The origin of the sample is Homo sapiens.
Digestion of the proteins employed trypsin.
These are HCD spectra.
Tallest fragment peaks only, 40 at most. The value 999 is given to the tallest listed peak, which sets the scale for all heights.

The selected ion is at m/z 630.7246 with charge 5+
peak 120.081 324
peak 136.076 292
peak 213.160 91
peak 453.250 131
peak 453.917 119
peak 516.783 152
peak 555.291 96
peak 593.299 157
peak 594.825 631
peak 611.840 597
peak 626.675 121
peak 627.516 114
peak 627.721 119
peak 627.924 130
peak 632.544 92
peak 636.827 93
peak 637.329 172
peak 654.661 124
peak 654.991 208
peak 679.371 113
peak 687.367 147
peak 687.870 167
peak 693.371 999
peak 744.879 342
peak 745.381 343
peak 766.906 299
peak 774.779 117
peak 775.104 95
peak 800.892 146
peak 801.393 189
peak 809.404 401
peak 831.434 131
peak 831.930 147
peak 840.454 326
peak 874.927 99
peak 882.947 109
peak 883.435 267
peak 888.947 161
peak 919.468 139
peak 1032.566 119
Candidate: SYRRKDGVFLYFEDNAGVIVNNKGEMK (90%)
Modified residues: none | Molecular formula: C140H217N39O42S | Calculated mass: 3148.5764 Da | Precursor error: +3.2 ppm | Backbone bonds with an ion: 9 of 26 | Residues whose order the peaks leave open: S1-F9, N15-A16, G17-V18, V20-K27
Fragment ions:
y8	919.468
y9	1032.566
y9^2	516.783
y11^2	594.825
y13^2	687.367
y14^2	744.879
y15^2	809.404
y16^2	882.947
b9^2	555.291
b10^2	611.840
b11^2	693.371
b12^2	766.906
b13^2	831.434
b14^2	888.947
b16^3	654.661
y15-17^2	800.892
internal-VI	213.160
immonium F	120.081
immonium Y	136.076
b16^3 M+1	654.991
y13^2 M+1	687.870
y14^2 M+1	745.381
y15-17^2 M+1	801.393
b13^2 M+1	831.930